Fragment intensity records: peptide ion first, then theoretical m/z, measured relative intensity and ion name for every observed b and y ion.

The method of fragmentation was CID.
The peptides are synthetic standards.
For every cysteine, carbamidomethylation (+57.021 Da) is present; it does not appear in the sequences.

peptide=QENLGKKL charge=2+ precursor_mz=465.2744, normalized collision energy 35
{260.197, 0.40} <y2>
{399.727, 1.00} <b7^2+>
{445.313, 0.40} <y4>
{672.440, 0.40} <y6>

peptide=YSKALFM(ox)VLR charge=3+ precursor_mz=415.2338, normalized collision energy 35
{175.119, 0.05} <y1>
{194.139, 0.01} <y3^2+>
{251.103, 0.09} <b2>
{267.657, 0.15} <y4^2+>
{288.203, 0.20} <y2>
{341.191, 0.44} <y5^2+>
{355.697, 0.12} <b6^2+>
{379.198, 0.04} <b3>
{387.271, 0.65} <y3>
{397.733, 0.28} <y6^2+>
{429.215, 0.14} <b7^2+>
{433.252, 0.03} <y7^2+>
{450.235, 0.01} <b4>
{478.749, 0.05} <b8^2+>
{497.299, 0.62} <y8^2+>
{534.307, 0.33} <y4>
{535.291, 0.11} <b9^2+>
{540.815, 1.00} <y9^2+>
{563.319, 0.12} <b5>
{681.375, 0.04} <y5>
{710.387, 0.09} <b6>
{857.423, 0.02} <b7>
{865.496, 0.02} <y7>

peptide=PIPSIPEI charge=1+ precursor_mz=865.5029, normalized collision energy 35
{308.197, 0.02} <b3>
{358.197, 0.37} <y3>
{395.229, 0.08} <b4>
{471.281, 0.04} <y4>
{508.313, 0.70} <b5>
{558.313, 0.02} <y5>
{605.366, 0.03} <b6>
{655.366, 1.00} <y6>
{734.408, 0.11} <b7>
{768.450, 0.01} <y7>

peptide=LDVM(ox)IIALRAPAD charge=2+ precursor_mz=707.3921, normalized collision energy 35
{229.118, 0.01} <b2>
{302.135, 0.28} <y3>
{328.187, 0.04} <b3>
{373.172, 0.30} <y4>
{413.743, 0.01} <y8^2+>
{470.285, 0.01} <y9^2+>
{475.222, 0.13} <b4>
{521.310, 0.04} <b9^2+>
{529.273, 0.75} <y5>
{543.802, 0.05} <y10^2+>
{556.828, 0.07} <b10^2+>
{588.306, 0.30} <b5>
{593.337, 0.19} <y11^2+>
{605.355, 0.16} <b11^2+>
{640.873, 1.00} <b12^2+>
{642.357, 0.45} <y6>
{650.850, 0.10} <y12^2+>
{713.394, 0.27} <y7>
{772.427, 0.32} <b7>
{826.478, 0.44} <y8>
{885.511, 0.47} <b8>
{939.562, 0.18} <y9>
{1041.613, 0.51} <b9>
{1086.598, 0.07} <y10>
{1112.650, 0.72} <b10>
{1185.666, 0.01} <y11>

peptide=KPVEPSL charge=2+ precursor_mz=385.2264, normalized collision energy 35
{132.102, 0.29} <y1>
{219.134, 0.09} <y2>
{226.155, 0.09} <b2>
{227.637, 0.01} <b4^2+>
{276.163, 0.02} <b5^2+>
{316.187, 0.70} <y3>
{319.679, 0.12} <b6^2+>
{325.223, 0.20} <b3>
{445.229, 0.15} <y4>
{454.266, 0.68} <b4>
{544.298, 0.04} <y5>
{551.319, 0.08} <b5>
{638.351, 1.00} <b6>
{641.350, 0.01} <y6>

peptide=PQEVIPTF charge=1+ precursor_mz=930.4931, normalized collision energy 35
{355.161, 0.23} <b3>
{364.187, 0.05} <y3>
{454.230, 0.38} <b4>
{477.271, 0.05} <y4>
{567.314, 1.00} <b5>
{664.366, 0.03} <b6>
{765.414, 0.09} <b7>

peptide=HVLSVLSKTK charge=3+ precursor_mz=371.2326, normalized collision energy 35
{147.113, 0.02} <y1>
{219.129, 0.10} <b4^2+>
{232.147, 0.09} <y4^2+>
{237.135, 0.11} <b2>
{248.160, 0.05} <y2>
{268.663, 0.01} <b5^2+>
{288.689, 0.46} <y5^2+>
{325.205, 0.04} <b6^2+>
{338.224, 0.04} <y6^2+>
{350.219, 0.07} <b3>
{376.255, 0.04} <y3>
{437.251, 0.30} <b4>
{438.282, 0.27} <y8^2+>
{463.287, 1.00} <y4>
{483.293, 0.06} <b9^2+>
{487.816, 0.13} <y9^2+>
{536.319, 0.52} <b5>
{576.372, 0.43} <y5>
{649.403, 0.06} <b6>
{675.440, 0.02} <y6>
{736.435, 0.02} <b7>
{762.472, 0.01} <y7>

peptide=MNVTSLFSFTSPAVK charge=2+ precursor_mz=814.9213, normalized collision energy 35
{246.181, 0.07} <y2>
{317.218, 0.03} <y3>
{345.159, 0.09} <b3>
{414.271, 0.57} <y4>
{418.729, 0.01} <y8^2+>
{446.207, 0.08} <b4>
{501.303, 0.45} <y5>
{533.239, 0.04} <b5>
{592.322, 0.01} <y11^2+>
{602.351, 0.35} <y6>
{642.845, 0.03} <y12^2+>
{646.323, 0.18} <b6>
{749.419, 0.39} <y7>
{793.391, 0.27} <b7>
{836.451, 0.76} <y8>
{880.423, 0.10} <b8>
{983.520, 1.00} <y9>
{1027.492, 0.12} <b9>
{1096.604, 0.24} <y10>
{1128.539, 0.21} <b10>
{1183.636, 0.28} <y11>
{1215.571, 0.21} <b11>
{1284.683, 0.29} <y12>
{1383.661, 0.10} <b13>
{1482.730, 0.13} <b14>

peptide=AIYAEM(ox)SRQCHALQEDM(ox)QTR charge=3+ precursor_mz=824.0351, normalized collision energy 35
{551.261, 0.50} <y4>
{613.768, 0.12} <b10^2+>
{622.788, 0.19} <y10^2+>
{666.288, 0.31} <y5>
{682.298, 0.94} <b11^2+>
{695.307, 0.19} <b6>
{702.803, 0.12} <y11^2+>
{717.816, 1.00} <b12^2+>
{774.358, 0.94} <b13^2+>
{782.339, 0.25} <b7>
{795.330, 0.50} <y6>
{838.388, 0.19} <b14^2+>
{844.883, 0.12} <y13^2+>
{888.399, 0.12} <y14^2+>
{902.909, 0.25} <b15^2+>
{923.389, 0.56} <y7>
{938.440, 0.06} <b8>
{960.422, 0.75} <b16^2+>
{961.917, 0.38} <y15^2+>
{1026.438, 0.19} <y16^2+>
{1036.473, 0.69} <y8>
{1061.957, 0.44} <y17^2+>
{1066.499, 0.12} <b9>
{1107.510, 0.44} <y9>
{1143.488, 0.50} <y18^2+>
{1148.493, 0.06} <b19^2+>
{1226.529, 0.19} <b10>

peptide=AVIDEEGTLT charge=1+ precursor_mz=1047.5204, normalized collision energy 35
{520.261, 0.02} <y5>
{528.266, 0.02} <b5>
{657.309, 0.05} <b6>
{714.330, 0.04} <b7>
{764.331, 0.01} <y7>
{815.378, 0.32} <b8>
{877.415, 0.02} <y8>
{928.462, 1.00} <b9>
{976.483, 0.01} <y9>

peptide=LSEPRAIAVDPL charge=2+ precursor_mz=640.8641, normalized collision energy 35
{229.155, 0.29} <y2>
{344.182, 0.50} <y3>
{443.250, 0.02} <y4>
{469.277, 0.02} <b9^2+>
{476.285, 0.01} <y9^2+>
{514.287, 0.07} <y5>
{526.790, 0.07} <b10^2+>
{540.806, 0.02} <y10^2+>
{575.317, 0.11} <b11^2+>
{583.320, 0.01} <b5>
{584.322, 0.02} <y11^2+>
{627.371, 0.02} <y6>
{654.357, 0.02} <b6>
{767.441, 0.15} <b7>
{838.478, 0.09} <b8>
{937.547, 1.00} <b9>
{951.562, 0.08} <y9>
{1052.573, 0.82} <b10>
{1080.605, 0.01} <y10>

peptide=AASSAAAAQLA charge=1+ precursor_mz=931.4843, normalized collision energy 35
{459.220, 0.02} <b6>
{473.272, 0.01} <y5>
{530.257, 0.05} <b7>
{601.294, 0.11} <b8>
{702.378, 0.01} <y8>
{729.353, 0.25} <b9>
{789.410, 0.03} <y9>
{842.437, 1.00} <b10>
{860.447, 0.03} <y10>

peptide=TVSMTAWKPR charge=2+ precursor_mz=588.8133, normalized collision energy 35
{175.119, 0.02} <y1>
{201.123, 0.06} <b2>
{272.172, 0.18} <y2>
{288.155, 0.05} <b3>
{379.719, 0.04} <y6^2+>
{400.267, 0.16} <y3>
{445.239, 0.10} <y7^2+>
{488.755, 1.00} <y8^2+>
{501.758, 0.03} <b9^2+>
{520.244, 0.02} <b5>
{538.289, 0.07} <y9^2+>
{657.383, 0.20} <y5>
{758.431, 0.27} <y6>
{777.360, 0.03} <b7>
{889.471, 0.09} <y7>
{905.455, 0.02} <b8>
{976.503, 0.51} <y8>

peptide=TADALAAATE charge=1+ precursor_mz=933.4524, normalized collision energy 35
{359.156, 0.02} <b4>
{462.219, 0.04} <y5>
{472.240, 0.03} <b5>
{543.277, 0.17} <b6>
{575.304, 0.03} <y6>
{614.314, 0.41} <b7>
{646.341, 0.01} <y7>
{685.352, 1.00} <b8>
{761.368, 0.02} <y8>
{786.399, 0.84} <b9>